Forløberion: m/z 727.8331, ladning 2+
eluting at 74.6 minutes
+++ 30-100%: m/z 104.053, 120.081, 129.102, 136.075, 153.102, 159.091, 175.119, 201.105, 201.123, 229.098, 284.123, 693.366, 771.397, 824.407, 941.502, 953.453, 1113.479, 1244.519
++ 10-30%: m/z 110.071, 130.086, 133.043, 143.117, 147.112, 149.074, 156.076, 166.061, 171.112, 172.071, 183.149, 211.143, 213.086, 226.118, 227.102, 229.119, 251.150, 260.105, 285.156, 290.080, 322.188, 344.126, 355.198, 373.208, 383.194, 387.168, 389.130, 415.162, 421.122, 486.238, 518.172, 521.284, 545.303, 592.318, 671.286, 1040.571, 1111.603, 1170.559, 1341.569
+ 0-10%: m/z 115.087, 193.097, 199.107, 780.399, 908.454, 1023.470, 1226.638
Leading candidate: IPMC(cam)EMTAAQFR - 0.99
Mods: carbamidomethylation on C4
Calculated monoisotopic mass: 1453.6516 Da
Mass error: +0.0 ppm
Bonds covered: 10 of 11
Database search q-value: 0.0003
Precursor neutral mass: 1453.652 Da
Order not shown by the fragments: A9-Q10
Labelled peaks:
104.053  imm(M)
120.081  imm(F)
133.043  imm(C(cam))
175.119  y1+
183.149  a2+
211.143  b2+
322.188  y2+
389.130  int. PMC(cam)
421.122  int. MC(cam)E
518.172  int. PMC(cam)E
521.284  y4+
592.318  y5+
671.286  y11++
693.366  y6+
824.407  y7+
953.453  y8+
1113.479  y9+
1244.519  y10+
1341.569  y11+

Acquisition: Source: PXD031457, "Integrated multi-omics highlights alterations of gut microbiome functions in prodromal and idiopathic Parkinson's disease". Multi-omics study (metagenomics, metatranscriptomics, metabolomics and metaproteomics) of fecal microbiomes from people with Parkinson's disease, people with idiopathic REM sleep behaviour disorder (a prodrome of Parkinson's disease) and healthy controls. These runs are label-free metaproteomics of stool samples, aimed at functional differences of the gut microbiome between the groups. Conditions of this sample: organism: human gut metagenome; material: feces. Cleaved with trypsin. Recorded on Q Exactive HF.